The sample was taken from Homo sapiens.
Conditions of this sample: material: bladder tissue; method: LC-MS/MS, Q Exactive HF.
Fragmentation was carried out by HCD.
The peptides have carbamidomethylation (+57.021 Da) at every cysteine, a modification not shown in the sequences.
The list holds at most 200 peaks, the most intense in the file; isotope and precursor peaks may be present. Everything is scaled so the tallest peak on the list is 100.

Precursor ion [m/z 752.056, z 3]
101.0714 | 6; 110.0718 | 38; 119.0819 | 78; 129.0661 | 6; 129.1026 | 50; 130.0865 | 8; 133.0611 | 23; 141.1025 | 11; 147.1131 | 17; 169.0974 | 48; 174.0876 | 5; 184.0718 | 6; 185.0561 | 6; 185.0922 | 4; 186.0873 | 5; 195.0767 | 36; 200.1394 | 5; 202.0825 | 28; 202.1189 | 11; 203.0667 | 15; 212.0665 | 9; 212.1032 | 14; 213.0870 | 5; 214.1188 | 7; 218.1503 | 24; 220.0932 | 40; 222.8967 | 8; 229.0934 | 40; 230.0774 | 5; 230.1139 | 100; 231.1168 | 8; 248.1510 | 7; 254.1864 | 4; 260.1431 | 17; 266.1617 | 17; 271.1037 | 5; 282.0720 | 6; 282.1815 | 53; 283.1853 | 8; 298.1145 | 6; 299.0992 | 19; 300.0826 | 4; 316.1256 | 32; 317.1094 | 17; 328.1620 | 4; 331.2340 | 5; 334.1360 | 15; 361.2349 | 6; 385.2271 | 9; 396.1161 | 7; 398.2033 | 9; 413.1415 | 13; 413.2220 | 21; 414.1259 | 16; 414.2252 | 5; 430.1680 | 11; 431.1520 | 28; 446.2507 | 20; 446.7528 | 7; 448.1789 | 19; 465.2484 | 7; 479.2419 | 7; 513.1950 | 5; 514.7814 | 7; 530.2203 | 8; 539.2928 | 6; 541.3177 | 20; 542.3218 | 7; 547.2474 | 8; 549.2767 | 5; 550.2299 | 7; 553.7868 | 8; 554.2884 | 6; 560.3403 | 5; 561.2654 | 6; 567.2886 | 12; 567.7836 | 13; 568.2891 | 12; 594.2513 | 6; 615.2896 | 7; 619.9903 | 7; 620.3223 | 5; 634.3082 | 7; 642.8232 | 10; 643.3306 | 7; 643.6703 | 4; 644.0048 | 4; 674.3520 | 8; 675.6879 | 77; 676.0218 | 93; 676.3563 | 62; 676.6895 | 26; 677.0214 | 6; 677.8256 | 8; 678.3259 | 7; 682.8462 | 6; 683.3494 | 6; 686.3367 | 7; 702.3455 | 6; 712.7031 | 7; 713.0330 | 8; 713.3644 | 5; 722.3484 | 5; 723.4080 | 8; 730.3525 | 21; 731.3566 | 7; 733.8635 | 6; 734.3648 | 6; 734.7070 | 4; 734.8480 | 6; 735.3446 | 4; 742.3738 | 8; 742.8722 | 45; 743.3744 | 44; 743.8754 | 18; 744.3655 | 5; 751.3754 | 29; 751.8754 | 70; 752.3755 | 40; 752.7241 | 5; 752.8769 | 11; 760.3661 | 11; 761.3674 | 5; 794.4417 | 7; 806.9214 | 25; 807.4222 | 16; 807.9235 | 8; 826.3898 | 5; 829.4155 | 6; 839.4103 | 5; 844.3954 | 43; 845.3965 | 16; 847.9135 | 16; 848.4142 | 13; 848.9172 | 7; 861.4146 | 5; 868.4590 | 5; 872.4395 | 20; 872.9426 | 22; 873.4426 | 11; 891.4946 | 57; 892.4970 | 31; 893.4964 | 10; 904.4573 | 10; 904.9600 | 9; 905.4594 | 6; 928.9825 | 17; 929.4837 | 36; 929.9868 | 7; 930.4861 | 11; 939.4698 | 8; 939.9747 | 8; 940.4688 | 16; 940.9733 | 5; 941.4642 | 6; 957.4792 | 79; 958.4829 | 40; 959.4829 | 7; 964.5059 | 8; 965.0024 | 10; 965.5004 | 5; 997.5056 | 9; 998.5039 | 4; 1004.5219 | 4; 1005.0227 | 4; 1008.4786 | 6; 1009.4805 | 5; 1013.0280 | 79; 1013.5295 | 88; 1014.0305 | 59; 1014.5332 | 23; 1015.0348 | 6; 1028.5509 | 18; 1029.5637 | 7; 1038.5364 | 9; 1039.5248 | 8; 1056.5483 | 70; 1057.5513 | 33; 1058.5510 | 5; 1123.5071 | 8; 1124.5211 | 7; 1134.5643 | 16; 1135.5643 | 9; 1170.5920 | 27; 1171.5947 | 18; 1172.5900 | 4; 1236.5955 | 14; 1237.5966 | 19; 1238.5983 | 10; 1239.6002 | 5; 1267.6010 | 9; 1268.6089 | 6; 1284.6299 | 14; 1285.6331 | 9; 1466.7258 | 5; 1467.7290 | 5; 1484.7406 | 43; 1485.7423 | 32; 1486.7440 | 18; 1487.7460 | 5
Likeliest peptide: TQPAIMKPTEEHPAYTQIAK - 99%
PTMs: none
Bond coverage: 14 of 19
Organism: Homo sapiens
Residues the ladder does not order: T1-Q2, P8-E11, T16-Q17
Peak identities: y1 147.1131; y2 218.1503; y3 331.2340; y5 560.3403; y6 723.4080; y7 794.4417; y8 891.4946; y8^2+ 446.2507; y9 1028.5509; y9^2+ 514.7814; y13 1484.7406; y13^2+ 742.8722; y14^2+ 806.9214; y15^2+ 872.4395; y16^2+ 928.9825; y17^2+ 964.5059; y18^2+ 1013.0280; y18^3+ 675.6879; b2 230.1139; b4 398.2033; b15^2+ 847.9135; y1-H2O 129.1026; y1-NH3 130.0865; y2-H2O 200.1394; y13-H2O 1466.7258; y13-H2O^2+ 733.8635; y18-NH3^2+ 1004.5219; b2-H2O 212.1032; b2-NH3 213.0870; b13-NH3^2+ 722.3484; a2 202.1189; int PAI 282.1815; int PAIM 413.2220; int PAIMK 541.3177; int PAYTQ 561.2654; int PTEEH 594.2513; int PAYTQI 674.3520; immonium Q 101.0714; immonium H 110.0718; b2 13C 231.1168; int PAI 13C 283.1853; int PAIM 13C 414.2252; y8^2+ 13C 446.7528; int PAIMK 13C 542.3218; y18^3+ 13C 676.0218; y18^3+ 13C2 676.3563; y18^3+ 13C3 676.6895; y13-H2O^2+ 13C 734.3648; y13^2+ 13C 743.3744; y13^2+ 13C2 743.8754; y14^2+ 13C 807.4222; y14^2+ 13C2 807.9235; b15^2+ 13C 848.4142; b15^2+ 13C2 848.9172; y15^2+ 13C 872.9426; y15^2+ 13C2 873.4426; y8 13C 892.4970; y8 13C2 893.4964; y16^2+ 13C 929.4837; y16^2+ 13C2 929.9868; y16^2+ 13C3 930.4861; y17^2+ 13C 965.0024; y17^2+ 13C2 965.5004; y18-NH3^2+ 13C 1005.0227; y18^2+ 13C 1013.5295; y18^2+ 13C2 1014.0305; y18^2+ 13C3 1014.5332; y13-H2O 13C 1467.7290; y13 13C 1485.7423; y13 13C2 1486.7440; y13 13C3 1487.7460